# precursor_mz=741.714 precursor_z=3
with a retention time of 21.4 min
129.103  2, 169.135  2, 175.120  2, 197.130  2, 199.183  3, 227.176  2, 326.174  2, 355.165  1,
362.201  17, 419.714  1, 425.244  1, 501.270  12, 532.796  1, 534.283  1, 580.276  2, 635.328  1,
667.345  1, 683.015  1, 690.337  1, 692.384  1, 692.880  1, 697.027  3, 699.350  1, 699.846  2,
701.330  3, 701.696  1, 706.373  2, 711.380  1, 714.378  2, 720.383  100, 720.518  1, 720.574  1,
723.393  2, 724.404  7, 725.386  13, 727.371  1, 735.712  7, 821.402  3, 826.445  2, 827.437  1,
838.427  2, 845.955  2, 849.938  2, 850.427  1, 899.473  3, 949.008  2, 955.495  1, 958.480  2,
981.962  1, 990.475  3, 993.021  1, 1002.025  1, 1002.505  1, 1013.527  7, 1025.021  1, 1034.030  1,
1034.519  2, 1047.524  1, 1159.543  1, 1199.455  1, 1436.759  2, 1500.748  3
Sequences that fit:
1. IIQEARDEGM(ox)LIDATYGRR | 90%
PTMs: oxidation on M10 | Matched intensity: 63% | Measured neutral mass: 2222.120 Da | Stretches of unproven order: Q3-D7, G9-M10, A14-R18
Identified fragments:
129.103  2 [?], 169.135  2 [?], 175.120  2 [y1+], 197.130  2 [?], 199.183  3 [a2+], 227.176  2 [b2+], 326.174  2 [?], 355.165  1 [?],
362.201  17 [y6++], 419.714  1 [y7++], 425.244  1 [?], 501.270  12 [?], 532.796  1 [y9++], 534.283  1 [y4-NH3+], 580.276  2 [b10++], 635.328  1 [y5-NH3+],
667.345  1 [?], 683.015  1 [?], 690.337  1 [y12-H2O++], 692.384  1 [?], 692.880  1 [?], 697.027  3 [?], 699.350  1 [y12++], 699.846  2 [y12++ iso1],
701.330  3 [?], 701.696  1 [?], 706.373  2 [y6-NH3+], 711.380  1 [?], 714.378  2 [?], 720.383  100 [parent-CH4SO+++], 720.518  1 [?], 720.574  1 [?],
723.393  2 [y6+], 724.404  7 [?], 725.386  13 [?], 727.371  1 [?], 735.712  7 [parent-H2O+++], 821.402  3 [y7-NH3+], 826.445  2 [b7+], 827.437  1 [?],
838.427  2 [y7+], 845.955  2 [?], 849.938  2 [?], 850.427  1 [?], 899.473  3 [?], 949.008  2 [?], 955.495  1 [b8+], 958.480  2 [?],
981.962  1 [?], 990.475  3 [y17-NH3++], 993.021  1 [?], 1002.025  1 [?], 1002.505  1 [?], 1013.527  7 [?], 1025.021  1 [b18++], 1034.030  1 [?],
1034.519  2 [?], 1047.524  1 [?], 1159.543  1 [b10+], 1199.455  1 [?], 1436.759  2 [?], 1500.748  3 [b13+]

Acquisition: The material is from Acididesulfobacillus acetoxydans. Recorded for this sample: strain: DSM 29876; material: cells; medium: anoxic basal medium with glycerol and yeast extract; time: mid-exponential phase; treatment: nitrate as electron acceptor (20 mM nitrate). Enzyme: trypsin. Acquisition: HCD on Orbitrap Exploris 480.